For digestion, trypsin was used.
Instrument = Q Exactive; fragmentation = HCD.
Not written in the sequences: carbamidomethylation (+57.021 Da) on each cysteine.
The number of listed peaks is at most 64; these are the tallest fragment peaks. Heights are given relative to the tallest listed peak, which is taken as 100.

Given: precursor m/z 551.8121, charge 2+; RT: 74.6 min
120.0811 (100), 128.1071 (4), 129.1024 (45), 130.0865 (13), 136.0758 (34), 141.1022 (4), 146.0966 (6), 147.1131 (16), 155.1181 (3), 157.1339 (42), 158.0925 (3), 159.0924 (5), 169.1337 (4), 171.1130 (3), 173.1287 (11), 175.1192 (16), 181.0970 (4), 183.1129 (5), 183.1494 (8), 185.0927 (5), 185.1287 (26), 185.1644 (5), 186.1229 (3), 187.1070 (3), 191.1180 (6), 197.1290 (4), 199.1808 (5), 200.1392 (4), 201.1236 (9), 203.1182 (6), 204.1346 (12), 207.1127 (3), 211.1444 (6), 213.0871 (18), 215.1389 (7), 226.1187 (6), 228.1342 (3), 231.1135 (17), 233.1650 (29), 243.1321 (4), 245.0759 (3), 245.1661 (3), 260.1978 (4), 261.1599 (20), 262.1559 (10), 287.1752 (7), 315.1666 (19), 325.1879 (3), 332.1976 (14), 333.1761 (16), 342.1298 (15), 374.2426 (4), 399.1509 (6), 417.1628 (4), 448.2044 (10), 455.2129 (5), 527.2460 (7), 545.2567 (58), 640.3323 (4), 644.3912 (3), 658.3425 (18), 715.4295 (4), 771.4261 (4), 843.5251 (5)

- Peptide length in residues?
  Residue count: 10.

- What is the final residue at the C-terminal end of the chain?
  K (lysine).

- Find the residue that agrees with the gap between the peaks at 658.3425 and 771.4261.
  The gap comes to 113.0836. The residue that fits is leucine or isoleucine (L/I), residue mass 113.0841.

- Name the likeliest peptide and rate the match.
  ALFLLPDEGK - firm

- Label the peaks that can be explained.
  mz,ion
120.08,imm F
129.10,y_1-H2O
130.09,y_1-NH3
147.11,y_1
157.13,a_2
183.15,internal-LP-CO
185.09,internal-PD-CO
185.13,b_2
186.12,y_2-H2O
187.11,y_2-NH3
204.13,y_2
211.14,internal-LP
213.09,internal-PD
233.17,internal-LF-CO
245.08,internal-DE
261.16,internal-LF
315.17,y_3-H2O
332.20,b_3
333.18,y_3
342.13,internal-PDE
374.24,internal-LFL
399.15,internal-PDEG
448.20,y_4
455.21,internal-LPDE
527.25,y_5-H2O
545.26,y_5
640.33,y_6-H2O
658.34,y_6
771.43,y_7

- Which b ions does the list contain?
  b2 and b3.

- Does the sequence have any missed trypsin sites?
  No.

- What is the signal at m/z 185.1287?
  The ion observed at m/z 185.1287 is b_2. It represents the first 2 residues (AL), charge 1+.

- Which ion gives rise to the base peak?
  m/z 120.0811 is due to imm F, that is, the immonium ion of phenylalanine.